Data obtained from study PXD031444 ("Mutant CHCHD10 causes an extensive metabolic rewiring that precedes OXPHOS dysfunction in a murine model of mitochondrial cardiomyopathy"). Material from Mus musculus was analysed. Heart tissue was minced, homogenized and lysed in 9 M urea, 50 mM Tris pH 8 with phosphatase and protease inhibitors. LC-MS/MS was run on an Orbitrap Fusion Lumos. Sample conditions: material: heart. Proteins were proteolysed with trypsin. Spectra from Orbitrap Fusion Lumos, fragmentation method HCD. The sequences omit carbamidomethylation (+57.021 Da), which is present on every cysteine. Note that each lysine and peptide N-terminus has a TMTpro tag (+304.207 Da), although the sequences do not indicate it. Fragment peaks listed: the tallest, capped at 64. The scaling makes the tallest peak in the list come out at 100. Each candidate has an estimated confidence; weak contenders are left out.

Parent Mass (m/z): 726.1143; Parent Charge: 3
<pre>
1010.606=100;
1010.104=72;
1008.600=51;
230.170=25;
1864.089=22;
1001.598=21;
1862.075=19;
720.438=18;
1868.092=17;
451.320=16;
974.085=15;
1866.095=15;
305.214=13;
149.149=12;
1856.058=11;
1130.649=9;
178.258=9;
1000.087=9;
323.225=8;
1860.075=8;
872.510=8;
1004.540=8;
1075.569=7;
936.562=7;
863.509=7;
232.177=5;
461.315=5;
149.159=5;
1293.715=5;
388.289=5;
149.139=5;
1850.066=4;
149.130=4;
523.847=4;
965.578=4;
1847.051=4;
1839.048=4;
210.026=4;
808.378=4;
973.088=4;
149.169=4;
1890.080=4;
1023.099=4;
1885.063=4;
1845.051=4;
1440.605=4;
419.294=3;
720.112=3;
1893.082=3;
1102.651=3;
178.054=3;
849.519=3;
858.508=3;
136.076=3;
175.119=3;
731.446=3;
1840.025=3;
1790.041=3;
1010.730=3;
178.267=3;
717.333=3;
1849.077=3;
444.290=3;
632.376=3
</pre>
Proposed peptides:
- RIQGIEEYKK, probability 0.98
Mods: only the fixed ones | Calculated monoisotopic mass: 2175.3197 Da | Matched intensity: 17% | Precursor neutral mass: 2175.321 Da
Annotation:
<pre>
1010.606=100 [?];
1010.104=72 [?];
1008.600=51 [?];
230.170=25 [?];
1864.089=22 [?];
1001.598=21 [b6];
1862.075=19 [?];
720.438=18 [p-NH3 3+];
1868.092=17 [?];
451.320=16 [y1];
974.085=15 [?];
1866.095=15 [?];
305.214=13 [whole tag];
149.149=12 [?];
1856.058=11 [?];
1130.649=9 [b7];
178.258=9 [?];
1000.087=9 [?];
323.225=8 [?];
1860.075=8 [?];
872.510=8 [?];
1004.540=8 [?];
1075.569=7 [?];
936.562=7 [?];
863.509=7 [b9 2+];
232.177=5 [?];
461.315=5 [b1];
149.159=5 [?];
1293.715=5 [b8];
388.289=5 [?];
149.139=5 [?];
1850.066=4 [?];
149.130=4 [?];
523.847=4 [y3 2+];
965.578=4 [?];
1847.051=4 [?];
1839.048=4 [?];
210.026=4 [?];
808.378=4 [?];
973.088=4 [?];
149.169=4 [?];
1890.080=4 [?];
1023.099=4 [?];
1885.063=4 [?];
1845.051=4 [?];
1440.605=4 [?];
419.294=3 [?];
720.112=3 [p-H2O 3+];
1893.082=3 [?];
1102.651=3 [a7];
178.054=3 [?];
849.519=3 [?];
858.508=3 [y9 2+];
136.076=3 [imm Y];
175.119=3 [?];
731.446=3 [?];
1840.025=3 [?];
1790.041=3 [?];
1010.730=3 [?];
178.267=3 [?];
717.333=3 [?];
1849.077=3 [?];
444.290=3 [?];
632.376=3 [?]
</pre>